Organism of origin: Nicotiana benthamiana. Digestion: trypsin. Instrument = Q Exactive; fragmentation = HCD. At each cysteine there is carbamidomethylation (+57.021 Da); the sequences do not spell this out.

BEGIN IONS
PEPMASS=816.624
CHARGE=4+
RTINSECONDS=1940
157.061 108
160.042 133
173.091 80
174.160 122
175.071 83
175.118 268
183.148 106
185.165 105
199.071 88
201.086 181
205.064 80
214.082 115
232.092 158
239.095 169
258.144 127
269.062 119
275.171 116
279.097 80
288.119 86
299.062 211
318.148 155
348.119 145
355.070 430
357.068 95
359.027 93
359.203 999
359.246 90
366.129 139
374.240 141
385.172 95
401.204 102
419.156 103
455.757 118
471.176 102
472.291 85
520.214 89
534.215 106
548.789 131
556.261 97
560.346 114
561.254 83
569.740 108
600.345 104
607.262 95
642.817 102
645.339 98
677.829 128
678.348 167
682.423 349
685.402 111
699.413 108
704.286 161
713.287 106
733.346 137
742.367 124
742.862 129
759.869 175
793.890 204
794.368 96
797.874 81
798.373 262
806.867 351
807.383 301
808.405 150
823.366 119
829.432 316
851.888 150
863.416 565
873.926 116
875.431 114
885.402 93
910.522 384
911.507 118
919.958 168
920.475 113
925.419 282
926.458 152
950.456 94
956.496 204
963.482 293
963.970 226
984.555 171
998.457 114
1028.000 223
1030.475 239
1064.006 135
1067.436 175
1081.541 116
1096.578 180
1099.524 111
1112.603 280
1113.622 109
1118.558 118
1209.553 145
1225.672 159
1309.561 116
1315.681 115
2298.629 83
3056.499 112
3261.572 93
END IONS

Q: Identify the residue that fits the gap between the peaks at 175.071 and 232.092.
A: The interval measures 57.021 and matches glycine (G), residue mass 57.021.

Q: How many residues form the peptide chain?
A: Its length is 31 residues.

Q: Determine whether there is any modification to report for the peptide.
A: Yes, the peptide bears deamidation on N9.

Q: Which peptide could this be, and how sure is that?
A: SSGAADDKN[+0.9840]GYAAESLIEEEEGINDHSVVQK
Assignment confidence: fairly high

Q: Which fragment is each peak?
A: 157.061 [b2-H2O], 175.071 [b2], 214.082 [b3-H2O], 232.092 [b3], 258.144 [y2-NH3], 275.171 [y2], 288.119 [int. AES], 374.240 [y3], 401.204 [int. AESL], 471.176 [b6-H2O], 534.215 [b11^2+], 548.789 [y10^2+], 560.346 [y5], 569.740 [b12^2+], 677.829 [y12^2+], 704.286 [b15-H2O^2+], 713.287 [b15^2+], 733.346 [y13-H2O^2+], 742.367 [y13^2+], 742.862 [y13^2+ iso1], 797.874 [y14-H2O^2+], 798.373 [y14-NH3^2+], 806.867 [y14^2+], 863.416 [y15^2+], 919.958 [y16^2+], 926.458 [y8], 963.482 [y17^2+], 1028.000 [y18^2+], 1030.475 [y29^3+], 1067.436 [b11], 1096.578 [y10]

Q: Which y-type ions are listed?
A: y2, y3, y5, y8, y10, y12, y13, y14, y15, y16, y17, y18 and y29.

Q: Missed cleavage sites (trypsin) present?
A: 1 found, after K8.

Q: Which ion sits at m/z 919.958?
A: For m/z 919.958, the assignment is y16^2+: the last 16 residues (LIEEEEGINDHSVVQK), charge 2+.